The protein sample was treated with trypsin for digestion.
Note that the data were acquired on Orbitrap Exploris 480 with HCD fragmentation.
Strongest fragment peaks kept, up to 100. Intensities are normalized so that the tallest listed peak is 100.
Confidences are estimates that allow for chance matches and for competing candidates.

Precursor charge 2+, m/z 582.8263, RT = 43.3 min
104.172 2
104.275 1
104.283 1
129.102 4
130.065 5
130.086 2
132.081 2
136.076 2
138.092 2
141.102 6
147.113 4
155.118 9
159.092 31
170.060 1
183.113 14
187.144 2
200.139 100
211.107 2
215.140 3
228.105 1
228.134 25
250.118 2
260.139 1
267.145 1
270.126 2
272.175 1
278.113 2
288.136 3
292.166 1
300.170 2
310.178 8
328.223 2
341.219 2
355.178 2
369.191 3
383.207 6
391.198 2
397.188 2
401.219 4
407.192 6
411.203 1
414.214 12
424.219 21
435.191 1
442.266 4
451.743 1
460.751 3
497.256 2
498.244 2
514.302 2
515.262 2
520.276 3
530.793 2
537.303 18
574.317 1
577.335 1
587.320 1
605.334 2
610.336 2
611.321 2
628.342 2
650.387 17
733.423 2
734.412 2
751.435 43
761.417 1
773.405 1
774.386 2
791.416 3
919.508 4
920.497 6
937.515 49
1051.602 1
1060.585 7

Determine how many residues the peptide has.
It has 9 residues.

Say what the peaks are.
147.11: y1, 310.18: y2, 424.22: y3, 537.30: y4, 650.39: y5, 751.44: y6, 937.52: y7, 228.13: b2, 414.21: b3, 515.26: b4, 628.34: b5, 129.10: y1-H2O, 130.09: y1-NH3, 292.17: y2-H2O, 407.19: y3-NH3, 520.28: y4-NH3, 733.42: y6-H2O, 734.41: y6-NH3, 919.51: y7-H2O, 460.75: y7-NH3²⁺, 211.11: b2-NH3, 397.19: b3-NH3, 497.26: b4-H2O, 610.34: b5-H2O, 611.32: b5-NH3, 200.14: a2, 574.32: precursor-NH3²⁺, 187.14: internal TL-CO, 215.14: internal TL, 250.12: internal NY-CO, 260.14: internal WT-CO, 270.13: internal WT-H2O, 272.18: internal LW-CO, 278.11: internal NY, 288.14: internal WT, 300.17: internal LW, 328.22: internal TLL, 341.22: internal LLN, 383.21: internal LWT-H2O, 391.20: internal LNY, 401.22: internal LWT, 442.27: internal TLLN, 514.30: internal LWTL, 136.08: imm(Y), 159.09: imm(W)

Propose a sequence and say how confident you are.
{"NLWTLLNYK": "confident, 99%"}